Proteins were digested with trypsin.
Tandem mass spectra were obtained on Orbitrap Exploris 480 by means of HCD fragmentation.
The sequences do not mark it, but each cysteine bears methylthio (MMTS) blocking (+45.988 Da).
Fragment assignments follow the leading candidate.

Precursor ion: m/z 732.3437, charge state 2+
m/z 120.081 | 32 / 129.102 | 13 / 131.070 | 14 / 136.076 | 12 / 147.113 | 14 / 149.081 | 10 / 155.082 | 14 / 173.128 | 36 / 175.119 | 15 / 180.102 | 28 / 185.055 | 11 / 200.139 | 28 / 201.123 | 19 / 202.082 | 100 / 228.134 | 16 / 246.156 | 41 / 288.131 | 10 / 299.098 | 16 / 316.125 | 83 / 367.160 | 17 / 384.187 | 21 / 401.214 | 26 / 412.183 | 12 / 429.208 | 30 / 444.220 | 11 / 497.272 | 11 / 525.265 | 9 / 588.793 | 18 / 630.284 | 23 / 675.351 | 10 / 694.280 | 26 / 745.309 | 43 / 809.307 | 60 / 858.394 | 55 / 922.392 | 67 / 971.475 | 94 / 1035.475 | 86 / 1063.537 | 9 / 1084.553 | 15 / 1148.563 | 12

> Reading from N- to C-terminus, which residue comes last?
Arginine, R.

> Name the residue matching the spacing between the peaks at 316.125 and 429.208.
Subtraction gives 113.083, which matches the residue mass of leucine or isoleucine (L/I) (113.084).

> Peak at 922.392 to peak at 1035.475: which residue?
Difference 113.083, in line with leucine or isoleucine (L/I) (residue mass 113.084).

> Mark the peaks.
175.119 -> y1; 246.156 -> y2; 694.280 -> y6; 809.307 -> y7; 922.392 -> y8; 1035.475 -> y9; 1148.563 -> y10; 202.082 -> b2; 316.125 -> b3; 429.208 -> b4; 444.220 -> y4-CH4SO; 630.284 -> y6-CH4SO; 745.309 -> y7-CH4SO; 858.394 -> y8-CH4SO; 971.475 -> y9-CH4SO; 185.055 -> b2-NH3; 299.098 -> b3-NH3; 412.183 -> b4-NH3; 525.265 -> b5-NH3; 288.131 -> a3; 401.214 -> a4; 200.139 -> int(NI-CO); 228.134 -> int(NI)

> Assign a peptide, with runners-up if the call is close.
SNNILLDADM(ox)DAR
Est. probability: 99%